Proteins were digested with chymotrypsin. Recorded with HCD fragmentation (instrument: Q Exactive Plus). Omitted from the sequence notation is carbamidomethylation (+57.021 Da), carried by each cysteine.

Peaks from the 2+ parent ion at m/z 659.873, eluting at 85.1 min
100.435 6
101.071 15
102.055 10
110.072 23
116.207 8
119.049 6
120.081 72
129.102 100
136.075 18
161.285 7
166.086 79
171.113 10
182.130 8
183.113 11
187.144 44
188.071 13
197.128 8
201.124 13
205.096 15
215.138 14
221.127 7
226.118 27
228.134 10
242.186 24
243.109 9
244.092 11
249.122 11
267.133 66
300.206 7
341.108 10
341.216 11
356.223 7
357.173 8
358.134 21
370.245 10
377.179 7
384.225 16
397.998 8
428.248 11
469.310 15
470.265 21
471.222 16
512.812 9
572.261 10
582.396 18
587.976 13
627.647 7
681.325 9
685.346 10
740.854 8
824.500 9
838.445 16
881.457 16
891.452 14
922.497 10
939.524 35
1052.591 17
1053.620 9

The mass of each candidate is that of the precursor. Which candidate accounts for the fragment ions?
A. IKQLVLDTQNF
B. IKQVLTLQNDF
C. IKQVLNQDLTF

C. How many b and y ions match? 4 for A, 5 for B and 9 for C.

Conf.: confident
Fragment assignments:
| m/z | ion |
|---|---|
| 101.071 | imm. Q |
| 120.081 | imm. F |
| 166.086 | y1 |
| 242.186 | b2 |
| 249.122 | y2-H2O |
| 267.133 | y2 |
| 341.216 | int. QVL |
| 357.173 | int. QDL |
| 358.134 | int. NQD |
| 370.245 | b3 |
| 469.310 | b4 |
| 470.265 | b8^2 |
| 471.222 | int. LNQD |
| 582.396 | b5 |
| 824.500 | b7 |
| 922.497 | b8-NH3 |
| 939.524 | b8 |